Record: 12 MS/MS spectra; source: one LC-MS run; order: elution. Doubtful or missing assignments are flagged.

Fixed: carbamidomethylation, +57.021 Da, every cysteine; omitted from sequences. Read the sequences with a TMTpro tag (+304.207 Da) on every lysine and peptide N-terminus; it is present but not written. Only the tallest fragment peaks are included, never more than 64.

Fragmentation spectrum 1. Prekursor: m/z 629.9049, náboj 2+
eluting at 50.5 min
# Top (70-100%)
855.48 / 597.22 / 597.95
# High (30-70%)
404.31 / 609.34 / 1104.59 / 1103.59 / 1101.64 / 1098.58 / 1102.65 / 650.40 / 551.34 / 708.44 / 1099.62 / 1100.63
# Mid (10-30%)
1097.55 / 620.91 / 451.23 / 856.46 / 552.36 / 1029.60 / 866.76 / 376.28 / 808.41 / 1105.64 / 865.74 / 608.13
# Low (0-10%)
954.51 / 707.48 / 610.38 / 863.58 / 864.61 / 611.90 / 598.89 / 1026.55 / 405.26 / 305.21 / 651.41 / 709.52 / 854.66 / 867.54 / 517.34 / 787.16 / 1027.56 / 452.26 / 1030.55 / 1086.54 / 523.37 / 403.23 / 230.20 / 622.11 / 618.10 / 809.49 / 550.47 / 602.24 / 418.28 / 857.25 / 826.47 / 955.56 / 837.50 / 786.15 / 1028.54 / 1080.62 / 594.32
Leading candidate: not identified

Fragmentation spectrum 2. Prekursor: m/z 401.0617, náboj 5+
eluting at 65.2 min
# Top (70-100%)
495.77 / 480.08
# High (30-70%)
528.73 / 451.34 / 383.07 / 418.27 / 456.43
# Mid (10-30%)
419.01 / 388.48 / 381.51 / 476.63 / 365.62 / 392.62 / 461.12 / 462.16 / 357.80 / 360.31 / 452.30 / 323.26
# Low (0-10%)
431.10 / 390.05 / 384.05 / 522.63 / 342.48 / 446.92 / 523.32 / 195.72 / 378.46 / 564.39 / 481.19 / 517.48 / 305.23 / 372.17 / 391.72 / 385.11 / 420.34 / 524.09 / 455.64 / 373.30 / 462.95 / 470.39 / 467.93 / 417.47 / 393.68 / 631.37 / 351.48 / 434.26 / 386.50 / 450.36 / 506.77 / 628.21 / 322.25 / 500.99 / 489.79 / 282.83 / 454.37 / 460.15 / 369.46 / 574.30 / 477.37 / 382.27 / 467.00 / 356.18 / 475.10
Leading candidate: not identified

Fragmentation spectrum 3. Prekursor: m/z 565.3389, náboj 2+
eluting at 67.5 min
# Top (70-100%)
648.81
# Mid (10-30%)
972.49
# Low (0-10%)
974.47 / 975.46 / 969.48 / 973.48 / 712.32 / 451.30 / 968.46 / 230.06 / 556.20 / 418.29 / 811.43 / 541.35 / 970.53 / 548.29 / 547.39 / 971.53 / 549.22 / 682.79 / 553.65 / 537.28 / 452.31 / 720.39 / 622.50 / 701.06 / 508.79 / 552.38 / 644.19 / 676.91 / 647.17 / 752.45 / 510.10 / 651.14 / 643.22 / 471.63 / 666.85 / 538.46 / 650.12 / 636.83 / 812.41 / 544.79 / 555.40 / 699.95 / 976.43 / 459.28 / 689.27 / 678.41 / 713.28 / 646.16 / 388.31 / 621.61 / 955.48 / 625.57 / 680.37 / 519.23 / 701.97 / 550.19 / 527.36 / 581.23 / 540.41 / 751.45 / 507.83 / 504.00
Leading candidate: not identified

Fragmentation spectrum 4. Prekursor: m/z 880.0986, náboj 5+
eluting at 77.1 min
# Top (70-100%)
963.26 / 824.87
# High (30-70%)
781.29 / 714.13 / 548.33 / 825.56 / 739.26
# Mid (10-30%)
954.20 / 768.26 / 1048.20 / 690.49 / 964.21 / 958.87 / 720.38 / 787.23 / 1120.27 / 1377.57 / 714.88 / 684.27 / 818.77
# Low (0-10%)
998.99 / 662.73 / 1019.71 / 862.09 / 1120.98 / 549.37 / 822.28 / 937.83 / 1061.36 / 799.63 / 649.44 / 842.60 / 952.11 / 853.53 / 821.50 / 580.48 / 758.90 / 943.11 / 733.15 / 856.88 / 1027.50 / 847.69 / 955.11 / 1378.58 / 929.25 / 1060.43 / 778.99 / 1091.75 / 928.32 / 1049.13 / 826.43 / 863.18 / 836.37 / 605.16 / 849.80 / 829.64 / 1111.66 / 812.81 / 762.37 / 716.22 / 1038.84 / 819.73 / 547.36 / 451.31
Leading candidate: none found

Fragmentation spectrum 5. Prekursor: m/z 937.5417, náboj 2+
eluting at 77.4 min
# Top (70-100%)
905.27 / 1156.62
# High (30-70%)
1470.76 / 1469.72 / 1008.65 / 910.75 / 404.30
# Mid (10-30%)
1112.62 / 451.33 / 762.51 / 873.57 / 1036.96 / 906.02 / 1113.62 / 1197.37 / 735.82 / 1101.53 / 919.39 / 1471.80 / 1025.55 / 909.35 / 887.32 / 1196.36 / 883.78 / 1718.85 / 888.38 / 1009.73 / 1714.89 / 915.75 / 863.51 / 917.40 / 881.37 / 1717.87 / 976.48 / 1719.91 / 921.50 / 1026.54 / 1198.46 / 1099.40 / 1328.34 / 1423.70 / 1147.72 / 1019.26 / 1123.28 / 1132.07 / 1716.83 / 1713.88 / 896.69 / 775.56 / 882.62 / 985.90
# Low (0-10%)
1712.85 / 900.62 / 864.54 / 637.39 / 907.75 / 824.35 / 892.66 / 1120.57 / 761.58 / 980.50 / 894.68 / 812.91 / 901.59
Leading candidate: none found

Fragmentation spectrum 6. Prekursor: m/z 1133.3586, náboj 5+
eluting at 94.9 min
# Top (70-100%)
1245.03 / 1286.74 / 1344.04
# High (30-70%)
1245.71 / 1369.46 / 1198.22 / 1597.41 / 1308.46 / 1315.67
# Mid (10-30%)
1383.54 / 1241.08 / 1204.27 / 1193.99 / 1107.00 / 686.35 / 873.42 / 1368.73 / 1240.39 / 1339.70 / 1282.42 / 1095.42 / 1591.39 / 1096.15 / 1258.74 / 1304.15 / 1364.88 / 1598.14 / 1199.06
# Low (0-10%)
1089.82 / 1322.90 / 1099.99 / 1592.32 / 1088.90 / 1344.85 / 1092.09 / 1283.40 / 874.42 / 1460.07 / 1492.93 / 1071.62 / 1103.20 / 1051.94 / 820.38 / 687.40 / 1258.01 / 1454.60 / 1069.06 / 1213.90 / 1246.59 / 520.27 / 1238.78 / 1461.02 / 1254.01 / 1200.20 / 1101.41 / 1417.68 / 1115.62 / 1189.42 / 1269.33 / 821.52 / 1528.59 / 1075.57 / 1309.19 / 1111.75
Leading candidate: unassigned

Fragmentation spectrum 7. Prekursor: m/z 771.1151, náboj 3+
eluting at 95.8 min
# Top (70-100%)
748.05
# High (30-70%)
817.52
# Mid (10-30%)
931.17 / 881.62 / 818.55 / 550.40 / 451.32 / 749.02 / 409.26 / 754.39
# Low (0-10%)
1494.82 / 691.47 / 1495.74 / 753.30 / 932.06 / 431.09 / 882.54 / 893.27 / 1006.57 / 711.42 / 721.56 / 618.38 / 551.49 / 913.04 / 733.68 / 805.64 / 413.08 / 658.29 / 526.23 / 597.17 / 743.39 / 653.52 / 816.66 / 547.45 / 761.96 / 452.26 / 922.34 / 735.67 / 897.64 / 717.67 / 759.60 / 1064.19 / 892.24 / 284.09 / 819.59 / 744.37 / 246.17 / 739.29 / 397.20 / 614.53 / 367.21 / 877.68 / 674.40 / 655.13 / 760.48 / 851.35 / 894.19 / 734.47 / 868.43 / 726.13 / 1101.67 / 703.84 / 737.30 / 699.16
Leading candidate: DAAAFLLSCQIPGLVK, moderate, 80%; alternatively other, very weak, 20%
Assignments:
m/z 451.32: y1
m/z 550.40: y2
m/z 817.52: y5
m/z 409.26: y5++
m/z 653.52: y9++
m/z 1006.57: b7
m/z 547.45: b8++
m/z 691.47: b10++
m/z 1494.82: b11
m/z 748.05: b11++
m/z 881.62: b14++
m/z 931.17: b15++
m/z 618.38: b9-H2O++
m/z 452.26: y1 M+1
m/z 551.49: y2 M+1
m/z 818.55: y5 M+1
m/z 1495.74: b11 M+1

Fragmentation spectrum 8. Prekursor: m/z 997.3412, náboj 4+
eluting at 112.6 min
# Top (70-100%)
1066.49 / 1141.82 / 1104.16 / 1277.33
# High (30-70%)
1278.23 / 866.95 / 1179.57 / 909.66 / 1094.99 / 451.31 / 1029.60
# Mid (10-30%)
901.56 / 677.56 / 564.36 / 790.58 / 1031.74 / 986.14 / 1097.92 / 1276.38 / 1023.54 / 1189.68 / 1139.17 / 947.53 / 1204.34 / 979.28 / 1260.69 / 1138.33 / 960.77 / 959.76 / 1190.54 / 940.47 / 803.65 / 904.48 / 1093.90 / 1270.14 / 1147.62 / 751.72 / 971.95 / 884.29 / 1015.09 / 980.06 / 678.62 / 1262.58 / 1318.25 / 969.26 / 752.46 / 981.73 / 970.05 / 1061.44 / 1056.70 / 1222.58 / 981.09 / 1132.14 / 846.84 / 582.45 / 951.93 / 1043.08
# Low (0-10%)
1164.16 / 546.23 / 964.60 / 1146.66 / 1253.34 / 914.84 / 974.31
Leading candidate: LQLLEPFDKWDGKDLEDLQILIK, very strong, 98%
PTMs: only the fixed ones
Molecular formula: C161[13C]28H305N33[15N]8O50
Matched intensity: 32%
Taxon: Homo sapiens
Order not shown by the fragments: L1-E5, P6-D8, K9-K13, L15-E16, L18-Q19
Assignments:
m/z 451.31: y1
m/z 564.36: y2
m/z 677.56: y3
m/z 790.58: y4
m/z 1031.74: y6
m/z 1146.66: y7
m/z 752.46: y10++
m/z 909.66: y15+++
m/z 1029.60: y18+++
m/z 901.56: b5
m/z 1260.69: b8
m/z 866.95: b14+++
m/z 1141.82: b21+++
m/z 1179.57: b22+++
m/z 678.62: y3 M+1

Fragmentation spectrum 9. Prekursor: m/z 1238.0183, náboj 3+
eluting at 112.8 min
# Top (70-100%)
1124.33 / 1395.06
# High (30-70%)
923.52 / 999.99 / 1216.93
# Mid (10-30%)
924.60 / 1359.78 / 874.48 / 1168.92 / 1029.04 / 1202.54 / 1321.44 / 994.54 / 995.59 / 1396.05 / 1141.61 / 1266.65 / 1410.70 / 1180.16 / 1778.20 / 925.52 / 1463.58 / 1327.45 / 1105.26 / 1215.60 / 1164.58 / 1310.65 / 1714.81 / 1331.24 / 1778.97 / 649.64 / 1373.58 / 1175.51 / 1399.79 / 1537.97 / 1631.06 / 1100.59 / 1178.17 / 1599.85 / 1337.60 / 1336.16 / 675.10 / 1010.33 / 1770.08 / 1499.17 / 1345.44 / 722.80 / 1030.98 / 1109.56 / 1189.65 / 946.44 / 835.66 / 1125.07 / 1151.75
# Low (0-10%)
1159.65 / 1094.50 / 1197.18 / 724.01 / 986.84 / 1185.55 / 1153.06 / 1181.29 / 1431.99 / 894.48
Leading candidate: none found

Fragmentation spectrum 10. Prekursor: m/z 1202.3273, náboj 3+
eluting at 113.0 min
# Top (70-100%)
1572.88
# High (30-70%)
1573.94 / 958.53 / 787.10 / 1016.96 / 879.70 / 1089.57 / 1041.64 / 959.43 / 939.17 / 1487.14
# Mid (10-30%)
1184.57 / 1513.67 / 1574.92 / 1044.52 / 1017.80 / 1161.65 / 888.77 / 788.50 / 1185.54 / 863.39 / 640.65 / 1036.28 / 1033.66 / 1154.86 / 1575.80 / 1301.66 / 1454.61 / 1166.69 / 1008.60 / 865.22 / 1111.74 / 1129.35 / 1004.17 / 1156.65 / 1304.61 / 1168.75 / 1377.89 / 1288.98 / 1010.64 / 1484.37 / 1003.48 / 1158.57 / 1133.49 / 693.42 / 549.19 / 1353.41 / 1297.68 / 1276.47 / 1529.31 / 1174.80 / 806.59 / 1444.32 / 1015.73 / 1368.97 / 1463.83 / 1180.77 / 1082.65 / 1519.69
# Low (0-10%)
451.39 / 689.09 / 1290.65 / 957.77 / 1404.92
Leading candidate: QM(ox)GLLFTWYDSLTGVPVSQQNLLLEK, very strong, 99%
PTMs: oxidation on M2
Molecular formula: C153[13C]14H264N34[15N]4O47S
Matched intensity: 46%
Taxon: Homo sapiens
Order not shown by the fragments: Q1-L5, Y9-D10, S11-T13, G14-V15, P16-V17, N21-L22, L24-E25
Assignments:
m/z 451.39: y1
m/z 693.42: y3
m/z 806.59: y4
m/z 1033.66: y6
m/z 1161.65: y7
m/z 689.09: y9++
m/z 1572.88: y11
m/z 787.10: y11++
m/z 865.22: y13++
m/z 1015.73: y16++
m/z 1154.86: y18++
m/z 863.39: b5
m/z 1010.64: b6
m/z 1111.74: b7
m/z 1297.68: b8
m/z 939.17: b13++
m/z 1016.96: b15++
m/z 1158.57: b18++
m/z 958.53: b14-H2O++
m/z 788.50: y4-H2O or b10++
m/z 1513.67: y24++ or b24++
m/z 1573.94: y11 M+1

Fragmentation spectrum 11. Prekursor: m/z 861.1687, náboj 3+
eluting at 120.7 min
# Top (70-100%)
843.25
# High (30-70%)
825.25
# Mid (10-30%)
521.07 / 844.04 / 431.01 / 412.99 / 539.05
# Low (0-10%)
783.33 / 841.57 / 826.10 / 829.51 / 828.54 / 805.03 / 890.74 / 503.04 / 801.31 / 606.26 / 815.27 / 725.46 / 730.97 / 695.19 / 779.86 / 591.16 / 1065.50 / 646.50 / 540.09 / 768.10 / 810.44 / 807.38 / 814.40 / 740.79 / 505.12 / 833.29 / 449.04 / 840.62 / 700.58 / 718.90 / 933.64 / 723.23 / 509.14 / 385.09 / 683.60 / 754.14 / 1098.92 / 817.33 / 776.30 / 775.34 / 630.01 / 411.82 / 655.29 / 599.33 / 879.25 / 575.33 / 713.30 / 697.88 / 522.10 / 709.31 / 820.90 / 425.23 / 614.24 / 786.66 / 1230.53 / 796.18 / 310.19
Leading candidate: unassigned

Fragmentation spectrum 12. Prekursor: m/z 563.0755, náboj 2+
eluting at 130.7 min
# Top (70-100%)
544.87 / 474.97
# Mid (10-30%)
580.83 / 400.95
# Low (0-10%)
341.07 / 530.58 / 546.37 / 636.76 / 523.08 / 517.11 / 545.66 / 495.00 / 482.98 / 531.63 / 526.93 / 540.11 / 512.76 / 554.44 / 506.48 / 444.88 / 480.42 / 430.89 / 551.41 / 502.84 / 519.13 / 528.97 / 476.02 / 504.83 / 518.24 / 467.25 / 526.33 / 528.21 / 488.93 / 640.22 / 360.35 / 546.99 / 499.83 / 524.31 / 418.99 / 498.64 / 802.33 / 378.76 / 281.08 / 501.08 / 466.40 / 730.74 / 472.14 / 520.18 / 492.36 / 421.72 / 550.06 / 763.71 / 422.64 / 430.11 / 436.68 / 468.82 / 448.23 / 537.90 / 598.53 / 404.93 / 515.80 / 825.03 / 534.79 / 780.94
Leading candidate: unidentified

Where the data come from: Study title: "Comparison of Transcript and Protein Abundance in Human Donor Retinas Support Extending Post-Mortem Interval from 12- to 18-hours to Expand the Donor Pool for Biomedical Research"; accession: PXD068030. The sample material stems from Homo sapiens. Sample conditions: material: retina (macular punch inferior to fovea); mixed in multiplex: post-mortem interval 12 h and 18 h, 7 donors; fraction: high pH fraction 35% acetonitrile. Enzyme: trypsin. Instrument used: Orbitrap Eclipse. Fragmentation used: CID. Fragment masses are of low resolution, good to about 0.5 m/z.